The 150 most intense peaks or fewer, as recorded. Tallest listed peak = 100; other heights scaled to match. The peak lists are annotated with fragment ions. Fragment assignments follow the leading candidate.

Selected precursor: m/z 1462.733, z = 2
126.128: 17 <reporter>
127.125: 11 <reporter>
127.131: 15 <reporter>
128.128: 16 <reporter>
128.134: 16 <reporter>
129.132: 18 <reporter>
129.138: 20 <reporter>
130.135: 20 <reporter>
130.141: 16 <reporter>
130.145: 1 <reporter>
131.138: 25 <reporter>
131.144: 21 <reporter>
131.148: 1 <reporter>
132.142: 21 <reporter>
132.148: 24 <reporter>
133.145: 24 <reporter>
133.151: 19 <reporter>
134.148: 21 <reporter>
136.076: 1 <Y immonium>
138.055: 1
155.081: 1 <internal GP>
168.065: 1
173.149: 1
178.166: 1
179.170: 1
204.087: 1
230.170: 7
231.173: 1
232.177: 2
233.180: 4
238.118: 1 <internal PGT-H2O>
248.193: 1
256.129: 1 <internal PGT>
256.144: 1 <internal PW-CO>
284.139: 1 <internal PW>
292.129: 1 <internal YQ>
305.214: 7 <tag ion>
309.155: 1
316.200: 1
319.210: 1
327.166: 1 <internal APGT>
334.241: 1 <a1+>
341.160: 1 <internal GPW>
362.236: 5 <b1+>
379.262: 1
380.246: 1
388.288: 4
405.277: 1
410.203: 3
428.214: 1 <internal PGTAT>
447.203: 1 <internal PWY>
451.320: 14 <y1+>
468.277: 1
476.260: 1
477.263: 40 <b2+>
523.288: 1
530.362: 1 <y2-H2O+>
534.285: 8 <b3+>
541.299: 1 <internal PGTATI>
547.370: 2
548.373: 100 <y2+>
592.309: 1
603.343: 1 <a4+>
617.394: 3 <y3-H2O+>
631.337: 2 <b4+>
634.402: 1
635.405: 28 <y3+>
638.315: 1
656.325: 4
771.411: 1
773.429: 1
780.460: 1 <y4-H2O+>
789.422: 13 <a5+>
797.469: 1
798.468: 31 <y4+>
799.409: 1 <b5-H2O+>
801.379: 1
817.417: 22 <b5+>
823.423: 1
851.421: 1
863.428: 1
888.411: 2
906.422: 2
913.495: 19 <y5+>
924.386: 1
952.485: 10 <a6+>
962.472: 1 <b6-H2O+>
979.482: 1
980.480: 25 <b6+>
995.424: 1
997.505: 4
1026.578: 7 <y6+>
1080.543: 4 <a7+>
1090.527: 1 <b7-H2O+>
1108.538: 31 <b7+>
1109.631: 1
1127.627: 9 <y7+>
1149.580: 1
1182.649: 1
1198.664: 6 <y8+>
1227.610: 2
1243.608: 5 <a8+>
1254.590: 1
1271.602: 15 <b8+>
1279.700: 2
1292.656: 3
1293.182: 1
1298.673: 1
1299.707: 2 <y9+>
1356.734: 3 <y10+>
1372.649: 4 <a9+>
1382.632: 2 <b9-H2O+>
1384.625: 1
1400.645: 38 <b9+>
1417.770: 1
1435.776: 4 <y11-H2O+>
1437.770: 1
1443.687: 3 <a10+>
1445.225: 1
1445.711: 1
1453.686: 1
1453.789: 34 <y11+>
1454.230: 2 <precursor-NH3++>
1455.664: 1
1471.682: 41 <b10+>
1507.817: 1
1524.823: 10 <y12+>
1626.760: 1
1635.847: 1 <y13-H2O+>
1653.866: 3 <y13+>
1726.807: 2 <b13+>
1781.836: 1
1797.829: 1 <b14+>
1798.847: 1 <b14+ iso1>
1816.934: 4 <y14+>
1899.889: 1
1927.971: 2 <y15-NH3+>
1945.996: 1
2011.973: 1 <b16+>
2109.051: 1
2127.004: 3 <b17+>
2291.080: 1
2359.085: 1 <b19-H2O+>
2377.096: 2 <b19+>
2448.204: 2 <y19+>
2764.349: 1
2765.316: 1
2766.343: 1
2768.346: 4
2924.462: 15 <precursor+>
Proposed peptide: (tmtpro)-GDGPWYQYEAPGTATIDYSPK(tmtpro), 99%
Elemental formula: C122[13C]14H196N26[15N]4O41
Theoretical neutral mass: 2923.4525 Da
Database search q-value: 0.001
From protein: NADH dehydrogenase [ubiquinone] 1 beta subcomplex subunit 5, mitochondrial (NDUFB5, A0A9F2NAB5)
Position in protein: 164-184
Organism: Python bivittatus
Order taken from the database: none

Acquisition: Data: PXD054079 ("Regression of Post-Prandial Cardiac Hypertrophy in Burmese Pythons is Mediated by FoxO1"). The sample is from Python bivittatus. Recorded for this sample: material: heart ventricle tissue; mixed: pooled feeding timepoints (TMT multiplex). Proteins were cut into peptides with trypsin. Mass spectrometer used: Q Exactive HF-X. The software merged each recognised isotope cluster into one peak at charge 1.